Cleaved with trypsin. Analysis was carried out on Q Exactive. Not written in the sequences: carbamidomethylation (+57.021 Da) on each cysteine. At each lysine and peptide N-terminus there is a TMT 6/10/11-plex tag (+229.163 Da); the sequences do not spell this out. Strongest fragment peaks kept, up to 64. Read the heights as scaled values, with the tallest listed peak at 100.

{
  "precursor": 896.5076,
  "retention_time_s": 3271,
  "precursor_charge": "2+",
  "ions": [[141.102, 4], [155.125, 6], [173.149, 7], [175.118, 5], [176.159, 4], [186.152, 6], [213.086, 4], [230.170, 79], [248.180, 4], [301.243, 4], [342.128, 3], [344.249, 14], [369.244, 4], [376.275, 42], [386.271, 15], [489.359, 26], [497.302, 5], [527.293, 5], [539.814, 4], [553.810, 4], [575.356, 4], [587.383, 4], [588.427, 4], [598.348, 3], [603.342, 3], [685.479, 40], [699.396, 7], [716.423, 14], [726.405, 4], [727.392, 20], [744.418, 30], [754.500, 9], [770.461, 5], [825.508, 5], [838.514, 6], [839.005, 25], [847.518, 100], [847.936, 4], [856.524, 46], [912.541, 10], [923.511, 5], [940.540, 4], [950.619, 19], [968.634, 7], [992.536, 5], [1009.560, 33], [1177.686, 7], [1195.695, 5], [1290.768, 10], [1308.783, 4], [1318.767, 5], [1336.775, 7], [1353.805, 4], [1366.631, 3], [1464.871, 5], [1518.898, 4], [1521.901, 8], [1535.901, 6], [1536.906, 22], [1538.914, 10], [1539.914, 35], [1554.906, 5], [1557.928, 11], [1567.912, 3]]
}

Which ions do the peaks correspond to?
230.170 → intact tag
376.275 → y1
386.271 → b1
489.359 → y2
497.302 → b2-NH3
553.810 → b8-H3PO4++
587.383 → a3
588.427 → y3
598.348 → b3-NH3
603.342 → b9-H3PO4++
685.479 → y4
716.423 → a4
726.405 → b4-H2O
727.392 → b4-NH3
744.418 → b4
754.500 → y5-H3PO4
847.518 → parent-H3PO4++
912.541 → a6
923.511 → b6-NH3
940.540 → b6
950.619 → y7-H3PO4
1009.560 → b7-H3PO4
1318.767 → b10-H3PO4

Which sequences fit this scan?
RQTEPVS[Phospho]PVLK
How sure: almost certain

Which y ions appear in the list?
y1, y2, y3 and y4.